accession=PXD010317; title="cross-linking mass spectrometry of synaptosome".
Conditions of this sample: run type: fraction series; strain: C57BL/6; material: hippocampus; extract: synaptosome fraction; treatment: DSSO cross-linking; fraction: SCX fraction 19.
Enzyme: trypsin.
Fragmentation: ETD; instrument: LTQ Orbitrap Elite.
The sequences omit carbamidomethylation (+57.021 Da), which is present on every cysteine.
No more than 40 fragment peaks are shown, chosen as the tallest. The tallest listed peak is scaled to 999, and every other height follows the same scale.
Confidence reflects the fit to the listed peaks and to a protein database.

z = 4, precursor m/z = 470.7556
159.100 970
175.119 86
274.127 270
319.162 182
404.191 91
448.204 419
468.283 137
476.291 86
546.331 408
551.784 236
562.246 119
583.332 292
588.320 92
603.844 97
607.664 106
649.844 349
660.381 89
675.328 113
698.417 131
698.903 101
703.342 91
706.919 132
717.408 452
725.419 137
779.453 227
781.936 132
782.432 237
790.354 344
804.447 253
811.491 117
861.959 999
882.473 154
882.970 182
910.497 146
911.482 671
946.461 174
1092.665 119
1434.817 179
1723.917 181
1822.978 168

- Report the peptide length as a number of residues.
  The peptide is 16 residues long.

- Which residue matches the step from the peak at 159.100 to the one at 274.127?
  For a gap of 115.027, the match is aspartate (D), with residue mass 115.027.

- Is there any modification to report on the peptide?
  No, nothing to report.

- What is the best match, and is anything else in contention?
  TAEENLDRRVPIPVDR, probability 0.99

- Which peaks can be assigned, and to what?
  159.100 z1, 175.119 y1, 274.127 z2, 319.162 c3, 448.204 c4, 468.283 z8^2, 546.331 z9^2, 551.784 c9^2, 562.246 c5, 583.332 z5, 588.320 z15^3, 603.844 z10^2, 649.844 c11^2, 660.381 z11^2, 675.328 c6, 717.408 z12^2, 779.453 z7, 781.936 z13^2, 782.432 z13^2+i, 790.354 c7, 804.447 c14^2, 861.959 c15^2, 946.461 c8, 1092.665 z9+1, 1434.817 z12+1

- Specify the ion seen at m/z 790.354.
  At m/z 790.354 the ion is c7, which denotes the first 7 residues (TAEENLD), charge 1+.

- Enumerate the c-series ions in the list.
  c3, c4, c5, c6, c7, c8, c9, c11, c14 and c15.

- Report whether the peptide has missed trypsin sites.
  Missed cleavages: 2; C-terminal to R8 and R9.